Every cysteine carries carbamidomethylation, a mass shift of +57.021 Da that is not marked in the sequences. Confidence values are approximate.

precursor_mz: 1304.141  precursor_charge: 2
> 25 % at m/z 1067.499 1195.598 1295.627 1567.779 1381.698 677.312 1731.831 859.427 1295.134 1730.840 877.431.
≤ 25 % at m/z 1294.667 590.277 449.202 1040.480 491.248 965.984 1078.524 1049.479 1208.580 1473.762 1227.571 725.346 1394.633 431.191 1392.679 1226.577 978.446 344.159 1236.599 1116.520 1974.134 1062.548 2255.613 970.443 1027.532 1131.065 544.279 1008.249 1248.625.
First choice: SPYTLDSLYWSVKPASSSFGSEAK, 0.90
Mods: none | Elemental formula: C119H175N27O39 | Calculated monoisotopic mass: 2606.2540 Da | Intensity explained: 82% | Backbone bonds with an ion: 11 of 23 | From protein: Ribosomal biogenesis protein LAS1L (LAS1L, Q9Y4W2) | Location: 528-551 | Protein's organism: Homo sapiens | Measured neutral mass: 2606.267 Da | Order not fixed by the main ion series: S1-T4, L5-D6, S7-L8, A15-S17, S18-F19, G20-K24
What each peak is:
| m/z | ion |
|---|---|
| 491.248 | y_5 |
| 725.346 | y_7 |
| 970.443 | y_10 |
| 1067.499 | y_11 |
| 1195.598 | y_12 |
| 1294.667 | y_13 |
| 1381.698 | y_14 |
| 1567.779 | y_15 |
| 1730.840 | y_16 |
| 965.984 | y_18 2+ |
| 449.202 | b_4 |
| 677.312 | b_6 |
| 877.431 | b_8 |
| 1040.480 | b_9 |
| 1226.577 | b_10 |
| 1049.479 | y_11-H2O |
| 431.191 | b_4-H2O |
| 544.279 | b_5-H2O |
| 859.427 | b_8-H2O |
| 1208.580 | b_10-H2O |
| 1078.524 | b_20-H2O 2+ |
| 1295.134 | precursor-H2O 2+ |
| 1295.627 | precursor-NH3 2+ |
| 1227.571 | b_10 isotope |
| 1731.831 | y_16 isotope |

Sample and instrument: Sample: Homo sapiens. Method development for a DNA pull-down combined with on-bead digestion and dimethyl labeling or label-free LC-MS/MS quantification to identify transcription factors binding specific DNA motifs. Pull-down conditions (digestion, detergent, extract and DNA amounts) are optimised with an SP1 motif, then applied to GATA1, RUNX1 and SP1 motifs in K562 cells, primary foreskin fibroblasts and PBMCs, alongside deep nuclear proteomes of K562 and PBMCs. Recorded for this sample: method: label-free. Digestion enzyme: trypsin. The peptide ions were fragmented by HCD.